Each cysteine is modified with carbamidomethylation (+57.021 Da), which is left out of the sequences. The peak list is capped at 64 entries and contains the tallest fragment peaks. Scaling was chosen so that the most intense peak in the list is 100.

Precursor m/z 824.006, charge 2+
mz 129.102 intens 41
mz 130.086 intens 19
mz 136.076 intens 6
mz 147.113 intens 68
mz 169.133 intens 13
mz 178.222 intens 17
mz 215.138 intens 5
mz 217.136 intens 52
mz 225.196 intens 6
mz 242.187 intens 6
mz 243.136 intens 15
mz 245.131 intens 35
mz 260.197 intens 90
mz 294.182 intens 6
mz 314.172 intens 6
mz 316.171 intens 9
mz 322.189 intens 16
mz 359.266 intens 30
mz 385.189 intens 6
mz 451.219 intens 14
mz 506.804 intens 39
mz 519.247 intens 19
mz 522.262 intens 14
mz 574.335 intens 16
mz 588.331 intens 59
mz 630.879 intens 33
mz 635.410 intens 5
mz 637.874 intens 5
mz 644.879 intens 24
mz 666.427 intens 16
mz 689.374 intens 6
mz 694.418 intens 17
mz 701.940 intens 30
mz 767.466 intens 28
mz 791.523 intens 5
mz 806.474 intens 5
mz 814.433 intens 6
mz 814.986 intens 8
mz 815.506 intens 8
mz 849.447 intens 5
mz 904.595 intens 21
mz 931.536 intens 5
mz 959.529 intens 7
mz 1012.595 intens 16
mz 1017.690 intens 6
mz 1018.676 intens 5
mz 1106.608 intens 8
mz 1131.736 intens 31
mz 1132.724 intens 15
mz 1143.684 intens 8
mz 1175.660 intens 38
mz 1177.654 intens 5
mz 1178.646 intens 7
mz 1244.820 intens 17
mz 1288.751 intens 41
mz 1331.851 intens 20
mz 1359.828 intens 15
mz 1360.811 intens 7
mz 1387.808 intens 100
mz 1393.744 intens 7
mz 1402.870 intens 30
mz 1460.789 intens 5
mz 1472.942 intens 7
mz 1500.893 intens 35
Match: IMASLNLLRYLVIK (confidence 0.99)
Modified residues: none; Monoisotopic mass: 1645.9953 Da; Explained intensity: 78%; Backbone bonds with an ion: 13 of 13; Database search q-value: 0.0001; Residues whose order the peaks leave open: none
Peak labels: b12 (1387.808); y2 (260.197); y1 (147.113); b10²⁺ (588.331); a2 (217.136); y1-H2O (129.102); b11 (1288.751); b9²⁺ (506.804); b10 (1175.660); b2 (245.131); b13 (1500.893); y9 (1131.736); y3 (359.266); y12²⁺ (701.940); y12 (1402.870); y13²⁺ (767.466); b11²⁺ (644.879); y7 (904.595); y11 (1331.851); y1-NH3 (130.086); y10 (1244.820); b12²⁺ (694.418); b9 (1012.595); y11²⁺ (666.427); y9 isotope (1132.724); a12 (1359.828); b3 (316.171); prec-NH3²⁺ (815.506); prec-H2O²⁺ (814.986); a12 isotope (1360.811); y8 (1017.690); y2-H2O (242.187); imm. Y (136.076); b4-H2O (385.189); y6 (791.523); y5 (635.410)

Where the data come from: Sample details: run type: standard; material: synthetic tryptic peptide pool. The instrument was Orbitrap Fusion ETD, and the fragmentation method was HCD. Origin: chemical peptide synthesis.